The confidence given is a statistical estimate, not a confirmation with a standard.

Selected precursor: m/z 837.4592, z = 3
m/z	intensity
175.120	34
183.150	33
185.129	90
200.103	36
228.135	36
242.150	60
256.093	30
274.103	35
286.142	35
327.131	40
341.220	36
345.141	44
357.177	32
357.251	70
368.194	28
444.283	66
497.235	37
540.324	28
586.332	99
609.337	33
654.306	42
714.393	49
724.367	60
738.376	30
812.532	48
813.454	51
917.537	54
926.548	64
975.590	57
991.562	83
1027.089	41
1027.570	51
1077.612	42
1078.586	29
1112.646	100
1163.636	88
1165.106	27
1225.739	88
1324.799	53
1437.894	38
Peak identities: 357.25 [y3], 444.28 [y4], 812.53 [y8], 975.59 [y9], 1112.65 [y10], 1225.74 [y11], 1324.80 [y12], 1437.89 [y13], 991.56 [y18²⁺], 1027.09 [y19²⁺], 1077.61 [y20²⁺], 1163.64 [y22²⁺], 185.13 [b2], 242.15 [b3], 357.18 [b4], 917.54 [y17-NH3²⁺], 256.09 [int. GDT-H2O], 274.10 [int. GDT], 286.14 [int. IGD], 345.14 [int. GDTA]
Best candidate: AIGDTAMQDGLLVLHYGLVVSPLK (secure)
Modifications: none | Calculated monoisotopic mass: 2509.3614 Da | Precursor error: -2.3 ppm | Matched intensity: 58% | Bonds covered: 13 of 23 | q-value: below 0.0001 | From protein: Polycomb group RING finger protein 6 (Pcgf6, Q99NA9) | Residues: 328-351 | Order not shown by the fragments: A1-I2, M7-L11, G17-V20, P22-K24

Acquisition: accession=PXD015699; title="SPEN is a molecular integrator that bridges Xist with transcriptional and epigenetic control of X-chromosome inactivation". Origin (species): Mus musculus. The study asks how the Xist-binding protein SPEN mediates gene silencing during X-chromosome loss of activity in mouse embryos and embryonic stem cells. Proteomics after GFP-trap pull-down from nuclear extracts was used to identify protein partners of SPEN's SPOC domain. Recorded for this sample: material: nuclear extract; extract: GFP-trap immunoprecipitate. Proteins were cut into peptides with trypsin. Instrument: Q Exactive HF-X, HCD.